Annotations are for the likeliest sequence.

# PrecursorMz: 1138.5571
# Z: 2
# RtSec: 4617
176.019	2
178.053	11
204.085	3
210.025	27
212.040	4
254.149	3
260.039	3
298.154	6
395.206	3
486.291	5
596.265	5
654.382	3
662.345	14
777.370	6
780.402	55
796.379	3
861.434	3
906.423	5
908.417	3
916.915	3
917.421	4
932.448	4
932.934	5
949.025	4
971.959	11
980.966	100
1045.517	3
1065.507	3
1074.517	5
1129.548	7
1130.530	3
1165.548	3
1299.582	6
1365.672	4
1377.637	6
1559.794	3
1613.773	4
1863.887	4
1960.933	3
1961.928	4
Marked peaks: 980.966 (y19++), 662.345 (y7+), 971.959 (y19-H2O++), 1129.548 (prec-NH3++), 298.154 (b2-NH3+), 777.370 (y8+), 906.423 (y9+), 596.265 (int PPQGTD), 932.448 (y18++), 1961.928 (y19+ isotope), 1613.773 (b14+), 1365.672 (y13+), 1863.887 (y18+), 1165.548 (y11+), 1960.933 (y19+), 395.206 (b3-NH3+)
Candidate: WKPPQGTDSIKMEN[Deamidated]GQSTAAK isolated at M+1
Confidence: 75%
Precursor neutral mass: 2275.100 Da (M+1 peak)

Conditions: The study covers Homo sapiens and Mus musculus. The protease here was trypsin. Instrument = Q Exactive.